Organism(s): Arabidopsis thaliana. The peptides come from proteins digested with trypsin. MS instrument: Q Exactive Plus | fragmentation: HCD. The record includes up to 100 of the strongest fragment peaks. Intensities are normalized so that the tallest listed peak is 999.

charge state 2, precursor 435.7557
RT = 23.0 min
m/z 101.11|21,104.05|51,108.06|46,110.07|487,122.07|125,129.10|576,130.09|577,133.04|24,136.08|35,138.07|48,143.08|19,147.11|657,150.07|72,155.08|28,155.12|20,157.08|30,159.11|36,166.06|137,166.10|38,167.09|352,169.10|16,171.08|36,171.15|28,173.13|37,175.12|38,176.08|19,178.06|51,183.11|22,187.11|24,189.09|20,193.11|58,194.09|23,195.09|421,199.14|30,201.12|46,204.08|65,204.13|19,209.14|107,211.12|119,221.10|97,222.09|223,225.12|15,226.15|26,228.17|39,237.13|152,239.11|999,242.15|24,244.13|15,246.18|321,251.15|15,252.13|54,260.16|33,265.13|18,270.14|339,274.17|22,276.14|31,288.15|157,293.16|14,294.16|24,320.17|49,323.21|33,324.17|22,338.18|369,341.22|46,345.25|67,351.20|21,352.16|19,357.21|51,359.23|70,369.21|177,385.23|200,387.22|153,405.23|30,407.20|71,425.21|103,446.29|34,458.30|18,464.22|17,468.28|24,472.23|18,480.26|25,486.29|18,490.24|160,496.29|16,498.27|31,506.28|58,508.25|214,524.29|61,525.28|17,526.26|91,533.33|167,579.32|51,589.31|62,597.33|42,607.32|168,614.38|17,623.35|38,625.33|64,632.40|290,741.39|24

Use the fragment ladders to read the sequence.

With m/z 435.7557 and charge 2+, the precursor has a neutral mass of 869.497 Da.

y ladder as read from the C-terminus, with water plus a proton (19.018) as the base:
y1 147.11: +128.09 = K
y2 246.18: +99.07 = V
y3 345.25: +99.07 = V
y4 446.29: +101.04 = T
y5 533.33: +87.04 = S
y6 632.40: +99.07 = V
Taking the last y ion from MH+ leaves 238.10 = a mass that would fit H + T

b ladder as read from the N-terminus, with a proton (1.007) as the base:
b2 239.11: +238.10 = a mass that would fit H + T
b3 338.18: +99.07 = V
b4 425.21: +87.03 = S
b5 526.26: +101.05 = T
b6 625.33: +99.07 = V
Delta mass, final b ion to full peptide (MH+ minus water): 227.16 = a mass that would fit K + V

From these steps alone: [gap 238.10]VSTVVK.

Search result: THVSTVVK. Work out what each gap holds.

238.10 = TH (calculated 238.107)
Calculated mass 869.497 Da; observed 869.497 Da.

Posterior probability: 99%
Explained peaks: 101.11 = immonium K, 110.07 = immonium H, 129.10 = y1-H2O, 130.09 = y1-NH3, 147.11 = y1, 159.11 = int VS-CO, 169.10 = int VS-H2O, 171.08 = int ST-H2O, 171.15 = int VV-CO, 173.13 = int TV-CO, 183.11 = int TV-H2O, 187.11 = int VS, 189.09 = int ST, 199.14 = int VV, 201.12 = int TV, 209.14 = int HV-CO, 211.12 = a2, 221.10 = b2-H2O, 228.17 = y2-H2O, 237.13 = int HV, 239.11 = b2, 246.18 = y2, 270.14 = int VST-H2O, 288.15 = int VST, 320.17 = b3-H2O, 324.17 = int HVS, 338.18 = b3, 345.25 = y3, 385.23 = y7++, 387.22 = int VSTV, 407.20 = b4-H2O, 425.21 = b4, 446.29 = y4, 498.27 = a5, 508.25 = b5-H2O, 526.26 = b5, 533.33 = y5, 597.33 = a6, 607.32 = b6-H2O, 614.38 = y6-H2O, 625.33 = b6, 632.40 = y6